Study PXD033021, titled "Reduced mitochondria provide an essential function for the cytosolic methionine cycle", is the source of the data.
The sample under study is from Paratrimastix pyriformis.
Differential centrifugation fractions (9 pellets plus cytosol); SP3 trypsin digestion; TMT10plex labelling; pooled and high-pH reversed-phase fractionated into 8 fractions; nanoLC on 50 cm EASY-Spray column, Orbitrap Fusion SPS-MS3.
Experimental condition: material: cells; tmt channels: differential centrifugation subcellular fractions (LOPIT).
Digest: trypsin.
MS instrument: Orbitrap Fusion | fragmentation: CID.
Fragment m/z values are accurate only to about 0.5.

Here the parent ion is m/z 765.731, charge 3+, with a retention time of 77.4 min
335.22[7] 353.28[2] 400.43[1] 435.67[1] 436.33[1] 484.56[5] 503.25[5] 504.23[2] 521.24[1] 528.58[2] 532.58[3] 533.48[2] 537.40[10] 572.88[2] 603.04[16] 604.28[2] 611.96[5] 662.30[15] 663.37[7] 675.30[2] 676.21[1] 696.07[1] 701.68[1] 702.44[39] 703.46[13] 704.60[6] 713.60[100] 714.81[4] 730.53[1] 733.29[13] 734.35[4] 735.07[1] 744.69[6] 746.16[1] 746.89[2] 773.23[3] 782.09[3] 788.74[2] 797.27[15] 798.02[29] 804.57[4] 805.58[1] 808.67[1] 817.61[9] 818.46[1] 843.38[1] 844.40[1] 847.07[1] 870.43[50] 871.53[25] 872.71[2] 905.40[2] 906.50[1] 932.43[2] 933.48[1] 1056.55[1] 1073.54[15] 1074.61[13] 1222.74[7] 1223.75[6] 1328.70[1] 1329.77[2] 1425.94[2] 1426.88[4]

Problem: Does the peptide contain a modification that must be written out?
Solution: Yes, report a TMT 6/10/11-plex tag on the N-terminus.

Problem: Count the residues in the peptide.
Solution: Length: 23 residues.

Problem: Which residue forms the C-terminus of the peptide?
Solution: Arginine (R)

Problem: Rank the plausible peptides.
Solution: (+229.16)-SAGSAVPAPPSAPATAAPTSSDR
Certainty: very high

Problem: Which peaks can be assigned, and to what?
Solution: 537.40 y11++; 603.04 b12-H2O++; 611.96 b12++; 662.30 y6; 663.37 y6 isotope; 702.44 b6; 703.46 b6 isotope; 713.60 y15++; 733.29 y7; 734.35 y7 isotope; 782.09 b16++; 797.27 y17++; 817.61 b17++; 870.43 b8; 871.53 b8 isotope; 905.40 y9; 906.50 y9 isotope; 1073.54 y11; 1222.74 b12; 1223.75 b12 isotope

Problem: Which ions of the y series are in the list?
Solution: y6, y7, y9, y11, y15 and y17.

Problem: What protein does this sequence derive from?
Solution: Uncharacterized protein (PAPYR_1968, A0ABQ8UVK9), residues 657 to 679.